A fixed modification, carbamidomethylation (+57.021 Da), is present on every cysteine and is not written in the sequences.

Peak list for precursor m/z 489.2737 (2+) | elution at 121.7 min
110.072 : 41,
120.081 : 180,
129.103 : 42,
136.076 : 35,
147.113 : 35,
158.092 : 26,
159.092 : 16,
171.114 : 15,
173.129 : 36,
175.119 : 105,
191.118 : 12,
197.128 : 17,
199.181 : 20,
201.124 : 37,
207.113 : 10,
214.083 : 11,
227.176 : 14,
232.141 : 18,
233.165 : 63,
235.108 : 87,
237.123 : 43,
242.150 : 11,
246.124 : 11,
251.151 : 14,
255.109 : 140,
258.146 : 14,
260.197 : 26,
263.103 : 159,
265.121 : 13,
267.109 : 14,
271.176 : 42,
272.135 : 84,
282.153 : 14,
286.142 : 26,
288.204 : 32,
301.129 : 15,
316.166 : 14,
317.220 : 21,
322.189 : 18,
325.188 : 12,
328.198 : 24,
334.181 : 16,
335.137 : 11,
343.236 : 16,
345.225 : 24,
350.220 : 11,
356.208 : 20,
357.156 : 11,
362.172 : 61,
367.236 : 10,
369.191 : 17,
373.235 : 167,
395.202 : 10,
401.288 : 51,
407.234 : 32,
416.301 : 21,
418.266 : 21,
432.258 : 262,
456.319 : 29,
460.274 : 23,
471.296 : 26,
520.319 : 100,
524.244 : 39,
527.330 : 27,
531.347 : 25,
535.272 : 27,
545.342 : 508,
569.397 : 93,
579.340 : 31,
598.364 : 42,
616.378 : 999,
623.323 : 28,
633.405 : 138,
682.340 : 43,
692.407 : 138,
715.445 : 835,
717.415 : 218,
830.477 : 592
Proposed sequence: FDVALSLGR
P(correct): 99%
Other candidates: none found
Chemical formula: C44H72N12O13
Error: -1.4 ppm
Intensity explained: 65%
Species: Toxoplasma gondii
Measured neutral mass: 976.533 Da
Stretches of unproven order: none
Explained peaks: 175.119 y1, 232.141 y2, 345.225 y3, 432.258 y4, 545.342 y5, 616.378 y6, 715.445 y7, 830.477 y8, 263.103 b2, 362.172 b3, 158.092 y1-NH3, 328.198 y3-NH3, 527.330 y5-H2O, 598.364 y6-H2O, 235.108 a2, 334.181 a3, 171.114 int VA, 173.129 int LS-CO, 201.124 int LS, 258.146 int SLG, 286.142 int DVA, 120.081 imm. F

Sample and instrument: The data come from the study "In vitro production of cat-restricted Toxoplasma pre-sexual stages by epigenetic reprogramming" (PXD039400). The study covers Homo sapiens and Toxoplasma gondii RH. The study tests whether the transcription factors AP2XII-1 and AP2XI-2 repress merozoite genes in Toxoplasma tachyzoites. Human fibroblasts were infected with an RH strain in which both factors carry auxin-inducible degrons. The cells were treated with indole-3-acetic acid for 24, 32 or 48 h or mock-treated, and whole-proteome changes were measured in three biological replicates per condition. Recorded for this sample: strain: RH AP2XII-1 mAID / AP2XI-2 mAID; material: infected human foreskin fibroblast cells; genotype: AP2XII-1 and AP2XI-2 conditional double knockdown (auxin-inducible degron); treatment: indole-3-acetic acid (AP2 depletion); time: 48 h; medium: DMEM with 10% fetal bovine serum. Digestion of the proteins employed trypsin. The mass spectrometer was Q Exactive HF.